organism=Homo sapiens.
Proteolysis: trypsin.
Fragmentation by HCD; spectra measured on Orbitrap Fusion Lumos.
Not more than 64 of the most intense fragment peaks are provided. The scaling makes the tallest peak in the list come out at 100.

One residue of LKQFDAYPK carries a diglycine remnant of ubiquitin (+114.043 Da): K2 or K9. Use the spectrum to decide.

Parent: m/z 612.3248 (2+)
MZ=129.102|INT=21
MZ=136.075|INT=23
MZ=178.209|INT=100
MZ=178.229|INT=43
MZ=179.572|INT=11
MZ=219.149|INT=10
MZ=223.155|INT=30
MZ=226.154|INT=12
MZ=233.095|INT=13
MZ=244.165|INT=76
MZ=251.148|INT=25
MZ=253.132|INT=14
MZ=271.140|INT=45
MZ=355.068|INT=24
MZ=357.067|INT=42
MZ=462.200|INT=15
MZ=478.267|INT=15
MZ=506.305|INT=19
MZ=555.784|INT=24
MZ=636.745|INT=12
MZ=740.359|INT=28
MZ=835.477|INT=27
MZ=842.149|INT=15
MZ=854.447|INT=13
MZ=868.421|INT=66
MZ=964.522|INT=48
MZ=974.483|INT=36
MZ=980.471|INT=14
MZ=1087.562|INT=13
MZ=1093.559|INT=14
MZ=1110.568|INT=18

A fit to y2 at 244.165, y6 at 740.359 and y7 at 868.421 is obtained with K2 and not with K9. The residue carrying it is K2: LK[GG]QFDAYPK.

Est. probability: 99%
Ions assigned: 244.165 y2, 868.421 y7, 740.359 y6, 555.784 y8^2, 136.075 imm Y, 129.102 y1-H2O, 1110.568 y8, 478.267 y4, 462.200 int(QFDA), 980.471 b7, 226.154 y2-H2O